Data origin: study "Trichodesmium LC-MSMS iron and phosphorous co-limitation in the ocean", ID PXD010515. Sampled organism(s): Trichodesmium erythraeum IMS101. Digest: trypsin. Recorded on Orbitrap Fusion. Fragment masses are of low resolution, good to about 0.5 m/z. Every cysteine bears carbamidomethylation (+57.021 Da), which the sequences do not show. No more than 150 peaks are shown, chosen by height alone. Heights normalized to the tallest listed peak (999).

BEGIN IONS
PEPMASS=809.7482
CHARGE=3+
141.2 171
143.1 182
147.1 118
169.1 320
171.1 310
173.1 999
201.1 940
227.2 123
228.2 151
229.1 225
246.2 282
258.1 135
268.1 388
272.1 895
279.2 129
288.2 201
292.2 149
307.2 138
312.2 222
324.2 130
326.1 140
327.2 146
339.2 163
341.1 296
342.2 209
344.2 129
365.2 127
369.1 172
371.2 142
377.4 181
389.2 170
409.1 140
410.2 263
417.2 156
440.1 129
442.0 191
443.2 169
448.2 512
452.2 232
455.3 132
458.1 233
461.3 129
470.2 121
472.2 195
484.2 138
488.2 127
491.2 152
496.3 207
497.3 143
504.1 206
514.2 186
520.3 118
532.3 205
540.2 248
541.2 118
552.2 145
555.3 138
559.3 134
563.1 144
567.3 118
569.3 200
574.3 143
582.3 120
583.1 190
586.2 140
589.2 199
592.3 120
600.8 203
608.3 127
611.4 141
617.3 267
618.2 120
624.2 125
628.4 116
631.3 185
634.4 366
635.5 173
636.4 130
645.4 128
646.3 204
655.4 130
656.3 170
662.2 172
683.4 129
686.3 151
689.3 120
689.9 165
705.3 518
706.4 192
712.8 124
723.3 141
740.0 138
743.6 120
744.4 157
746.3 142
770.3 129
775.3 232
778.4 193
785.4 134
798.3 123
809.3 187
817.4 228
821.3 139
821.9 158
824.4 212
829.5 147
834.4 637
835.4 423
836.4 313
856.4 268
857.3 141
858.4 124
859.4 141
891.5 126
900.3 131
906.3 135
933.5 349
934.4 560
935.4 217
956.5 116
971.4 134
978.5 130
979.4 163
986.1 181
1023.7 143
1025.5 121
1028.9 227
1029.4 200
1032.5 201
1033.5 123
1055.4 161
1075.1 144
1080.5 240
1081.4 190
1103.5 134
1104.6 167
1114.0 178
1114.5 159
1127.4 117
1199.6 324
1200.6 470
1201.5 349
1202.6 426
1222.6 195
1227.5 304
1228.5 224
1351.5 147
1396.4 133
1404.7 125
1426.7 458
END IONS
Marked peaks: 173.1 is a2; 201.1 is b2; 272.1 is b3; 834.4 is y8; 705.3 is y7; 448.2 is y4; 1200.6 is y12; 835.4 is y8 M+1; 634.4 is y6; 933.5 is y9; 1201.5 is y12 M+1; 1227.5 is b12; 246.2 is y2; 617.3 is y6-NH3; 410.2 is b5-H2O; 1080.5 is b11; 229.1 is y2-NH3; 1228.5 is b12 M+1; 600.8 is y12++; 1032.5 is y10; 706.4 is y7 M+1; 1081.4 is b11 M+1; 635.5 is y6 M+1; 371.2 is b4; 559.3 is b6; 1103.5 is y11; 1404.7 is y14; 1033.5 is y10 M+1; 618.2 is y6-NH3 M+1; 147.1 is y1
Peptide: SIAVGMVETLGFPAVVEAADAMVK and a sodium ion in place of a proton (+21.982 Da), position not fixed by the fragments
How sure: fairly high
Organism: Trichodesmium erythraeum